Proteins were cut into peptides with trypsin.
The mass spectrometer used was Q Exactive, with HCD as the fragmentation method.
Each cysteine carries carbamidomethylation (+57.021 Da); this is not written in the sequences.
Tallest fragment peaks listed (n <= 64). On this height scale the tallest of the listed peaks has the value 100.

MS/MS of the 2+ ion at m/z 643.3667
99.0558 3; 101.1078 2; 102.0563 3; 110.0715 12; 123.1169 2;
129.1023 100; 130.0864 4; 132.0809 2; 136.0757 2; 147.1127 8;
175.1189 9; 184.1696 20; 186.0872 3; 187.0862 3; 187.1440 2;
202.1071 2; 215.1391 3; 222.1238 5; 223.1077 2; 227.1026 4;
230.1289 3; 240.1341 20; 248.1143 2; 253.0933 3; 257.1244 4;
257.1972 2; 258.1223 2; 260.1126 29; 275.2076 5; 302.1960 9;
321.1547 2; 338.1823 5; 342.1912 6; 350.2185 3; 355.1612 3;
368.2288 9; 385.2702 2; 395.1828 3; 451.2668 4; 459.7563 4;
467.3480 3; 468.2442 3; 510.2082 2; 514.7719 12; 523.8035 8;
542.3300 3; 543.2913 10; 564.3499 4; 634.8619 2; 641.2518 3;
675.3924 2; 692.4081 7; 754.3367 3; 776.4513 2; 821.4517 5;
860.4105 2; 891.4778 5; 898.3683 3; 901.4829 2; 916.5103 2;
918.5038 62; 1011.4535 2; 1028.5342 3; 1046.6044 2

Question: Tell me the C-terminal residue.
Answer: Arginine, R.

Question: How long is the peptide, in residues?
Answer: Number of residues: 10.

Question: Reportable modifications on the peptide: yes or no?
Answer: Reportable modification: yes; cyclisation to pyroglutamate on the N-terminus.

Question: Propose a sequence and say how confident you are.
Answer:
- [Gln->pyro-Glu]-QKKPEQLIYR 0.99

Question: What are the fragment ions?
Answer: 175.1189 y1; 338.1823 y2; 451.2668 y3; 564.3499 y4; 692.4081 y5; 821.4517 y6; 918.5038 y7; 459.7563 y7 2+; 1046.6044 y8; 523.8035 y8 2+; 240.1341 b2; 368.2288 b3; 321.1547 y2-NH3; 901.4829 y7-NH3; 222.1238 b2-H2O; 223.1077 b2-NH3; 350.2185 b3-H2O; 355.1612 int PEQ; 468.2442 int PEQL; 101.1078 imm K; 102.0563 imm E; 136.0757 imm Y